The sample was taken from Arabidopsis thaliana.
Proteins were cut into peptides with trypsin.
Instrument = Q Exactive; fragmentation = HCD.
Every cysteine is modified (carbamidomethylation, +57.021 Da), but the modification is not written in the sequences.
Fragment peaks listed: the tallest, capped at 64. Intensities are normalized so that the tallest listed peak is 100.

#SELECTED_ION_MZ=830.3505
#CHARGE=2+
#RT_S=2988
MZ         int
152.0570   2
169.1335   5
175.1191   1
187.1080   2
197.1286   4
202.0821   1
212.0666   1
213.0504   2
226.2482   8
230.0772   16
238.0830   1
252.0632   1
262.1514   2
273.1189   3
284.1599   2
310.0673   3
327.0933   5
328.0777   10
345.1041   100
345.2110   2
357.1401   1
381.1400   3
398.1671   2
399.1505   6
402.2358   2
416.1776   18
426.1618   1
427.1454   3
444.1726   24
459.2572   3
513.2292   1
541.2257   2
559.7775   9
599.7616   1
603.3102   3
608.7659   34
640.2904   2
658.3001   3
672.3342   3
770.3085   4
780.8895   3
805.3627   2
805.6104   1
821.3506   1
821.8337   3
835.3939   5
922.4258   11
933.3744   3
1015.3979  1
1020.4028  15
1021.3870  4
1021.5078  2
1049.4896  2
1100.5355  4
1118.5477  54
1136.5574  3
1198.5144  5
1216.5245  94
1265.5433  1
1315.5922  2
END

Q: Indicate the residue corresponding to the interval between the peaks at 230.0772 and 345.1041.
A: For a gap of 115.0269, the match is aspartate (D), with residue mass 115.0269.

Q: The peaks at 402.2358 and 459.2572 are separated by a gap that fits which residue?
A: The residue matching the gap of 57.0214 is glycine (G), residue mass 57.0215.

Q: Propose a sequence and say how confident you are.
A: {"DNDVPVSYS[+79.9663]GSGGPTK": 0.95}

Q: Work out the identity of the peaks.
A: y3 +PTK at 345.2110, y4 +G at 402.2358, y5 +G at 459.2572, y7 +GS at 603.3102, y8 +S[+79.9663] at 770.3085, y9 +Y at 933.3744, y10 +S at 1020.4028, y12 +PV at 1216.5245, y12++ at 608.7659, y13 +V at 1315.5922, y13++ at 658.3001, b2 +DN at 230.0772, b3 +D at 345.1041, b4 +V at 444.1726, b5 +P at 541.2257, b6 +V at 640.2904, y8-H3PO4 at 672.3342, y9-H3PO4 at 835.3939, y10-H3PO4 at 922.4258, y12-H3PO4 at 1118.5477, y12-H2O at 1198.5144, y12-H3PO4++ at 559.7775, y12-H2O++ at 599.7616, b2-H2O at 212.0666, b2-NH3 at 213.0504, b3-H2O at 327.0933, b3-NH3 at 328.0777, b4-H2O at 426.1618, b4-NH3 at 427.1454, a2 at 202.0821, a4 at 416.1776, a5 at 513.2292, p-H2O++ at 821.3506, p-NH3++ at 821.8337, int(VP-CO) at 169.1335, int(VS) at 187.1080, int(VP) at 197.1286, int(PVS) at 284.1599

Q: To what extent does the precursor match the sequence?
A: The error is +2.4 ppm relative to the theoretical m/z of 830.3485.

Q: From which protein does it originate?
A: Uncharacterized TPR repeat-containing protein At1g05150 (At1g05150, O23052), residues 559 to 574; number of other genes with the same peptide: 3.

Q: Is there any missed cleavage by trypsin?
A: No missed cleavages.

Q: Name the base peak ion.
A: For m/z 345.1041, the assignment is b3: the first 3 residues (DND), charge 1+.